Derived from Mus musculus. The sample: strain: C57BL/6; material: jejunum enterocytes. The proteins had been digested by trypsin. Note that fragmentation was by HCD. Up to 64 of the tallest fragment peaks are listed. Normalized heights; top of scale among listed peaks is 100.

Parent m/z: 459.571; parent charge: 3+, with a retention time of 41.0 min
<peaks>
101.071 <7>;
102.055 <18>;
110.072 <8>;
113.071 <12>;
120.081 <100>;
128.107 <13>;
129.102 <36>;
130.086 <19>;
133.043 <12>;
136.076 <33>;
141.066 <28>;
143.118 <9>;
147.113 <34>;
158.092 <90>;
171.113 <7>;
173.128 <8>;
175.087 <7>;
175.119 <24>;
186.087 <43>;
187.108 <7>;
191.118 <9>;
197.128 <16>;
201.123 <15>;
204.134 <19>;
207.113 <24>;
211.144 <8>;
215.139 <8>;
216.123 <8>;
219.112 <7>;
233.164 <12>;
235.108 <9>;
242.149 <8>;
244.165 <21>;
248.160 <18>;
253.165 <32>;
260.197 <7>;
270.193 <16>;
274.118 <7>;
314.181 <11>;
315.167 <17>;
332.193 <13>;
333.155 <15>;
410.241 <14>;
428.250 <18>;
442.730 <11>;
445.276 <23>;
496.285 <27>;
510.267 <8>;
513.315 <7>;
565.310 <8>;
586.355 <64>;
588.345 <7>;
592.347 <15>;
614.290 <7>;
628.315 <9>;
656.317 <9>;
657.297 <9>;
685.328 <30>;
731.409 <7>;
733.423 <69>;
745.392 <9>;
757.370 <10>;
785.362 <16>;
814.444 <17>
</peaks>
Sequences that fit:
1. LRPEC(+57.02)EFLQGK 0.99
Molecular formula: C60H97N17O18S | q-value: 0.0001 | Measured neutral mass: 1375.691 Da
Assigned peaks: 101.07 imm Q; 102.06 imm E; 120.08 imm F; 129.10 y1-H2O; 130.09 y1-NH3; 133.04 imm C(cam); 147.11 y1; 175.12 b3-H2O^2; 187.11 y2-NH3; 204.13 y2; 253.17 b2-NH3; 270.19 b2; 314.18 y3-H2O; 315.17 y3-NH3; 332.19 y3; 428.25 y4-NH3; 445.28 y4; 496.29 b4; 592.35 y5; 656.32 b5; 757.37 a6; 785.36 b6